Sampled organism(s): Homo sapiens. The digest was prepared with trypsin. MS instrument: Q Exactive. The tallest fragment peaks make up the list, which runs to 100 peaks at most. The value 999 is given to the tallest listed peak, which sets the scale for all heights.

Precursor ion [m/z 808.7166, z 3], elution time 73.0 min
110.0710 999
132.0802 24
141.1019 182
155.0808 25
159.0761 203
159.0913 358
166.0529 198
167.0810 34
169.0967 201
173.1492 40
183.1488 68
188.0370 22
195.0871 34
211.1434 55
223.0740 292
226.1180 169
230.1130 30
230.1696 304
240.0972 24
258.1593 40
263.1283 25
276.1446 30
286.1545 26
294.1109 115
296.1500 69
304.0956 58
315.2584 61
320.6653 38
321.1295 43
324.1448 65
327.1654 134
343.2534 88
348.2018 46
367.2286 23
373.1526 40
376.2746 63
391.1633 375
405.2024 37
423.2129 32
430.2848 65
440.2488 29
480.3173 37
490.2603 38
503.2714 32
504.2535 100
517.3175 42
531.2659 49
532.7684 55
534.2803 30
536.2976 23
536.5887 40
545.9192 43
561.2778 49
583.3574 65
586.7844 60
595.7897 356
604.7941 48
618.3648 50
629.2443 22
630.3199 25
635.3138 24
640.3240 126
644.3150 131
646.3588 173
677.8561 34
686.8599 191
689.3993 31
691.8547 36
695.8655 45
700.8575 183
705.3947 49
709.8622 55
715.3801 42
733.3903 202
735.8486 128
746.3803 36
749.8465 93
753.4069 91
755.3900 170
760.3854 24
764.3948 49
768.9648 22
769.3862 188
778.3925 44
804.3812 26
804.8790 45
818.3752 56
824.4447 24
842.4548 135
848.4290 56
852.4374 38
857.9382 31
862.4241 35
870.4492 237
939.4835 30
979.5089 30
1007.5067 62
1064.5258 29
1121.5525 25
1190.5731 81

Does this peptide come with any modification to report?
Yes, as follows: a TMT 6/10/11-plex tag on the N-terminus, phosphorylation on S10 and oxidation on M20.

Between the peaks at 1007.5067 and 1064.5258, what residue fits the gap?
Taking the difference yields 57.0191, in agreement with glycine (G), residue mass 57.0215.

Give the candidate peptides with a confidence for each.
[TMT6plex]-LSSESHHGGS[Phospho]PIHWVLPAGM[Oxidation] 0.99

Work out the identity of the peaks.
110.0710 imm H, 141.1019 internal-PA-28, 159.0761 y2-64, 159.0913 imm W, 166.0529 y1, 169.0967 internal-PA, 183.1488 internal-PI-28, 195.0871 internal-HG, 211.1434 internal-PI, 223.0740 y2, 226.1180 internal-PAG, 230.1130 y3-64, 230.1696 cleaved tag, 258.1593 internal-WV-28, 286.1545 internal-WV, 294.1109 y3, 296.1500 internal-HW-28, 315.2584 a1, 324.1448 internal-HW, 327.1654 y4-64, 343.2534 b1, 348.2018 internal-PIH, 373.1526 y4-18, 391.1633 y4, 423.2129 internal-HWV, 430.2848 b2, 440.2488 y5-64, 517.3175 b3, 532.7684 b8^2, 534.2803 internal-PIHW, 536.2976 internal-IHWV, 561.2778 b9^2, 595.7897 b10-98^2, 618.3648 a4, 644.3150 b11-98^2, 646.3588 b4, 700.8575 b12-98^2, 705.3947 a5, 715.3801 b5-18, 733.3903 b5, 749.8465 b12^2, 769.3862 b13-98^2, 818.3752 b13^2, 842.4548 a6, 852.4374 b6-18, 862.4241 b14-98^2, 870.4492 b6, 979.5089 a7, 1007.5067 b7, 1064.5258 b8, 1121.5525 b9, 1190.5731 b10-98

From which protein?
YTH domain-containing protein 1 (YTHDC1, Q96MU7), residues 415 to 434.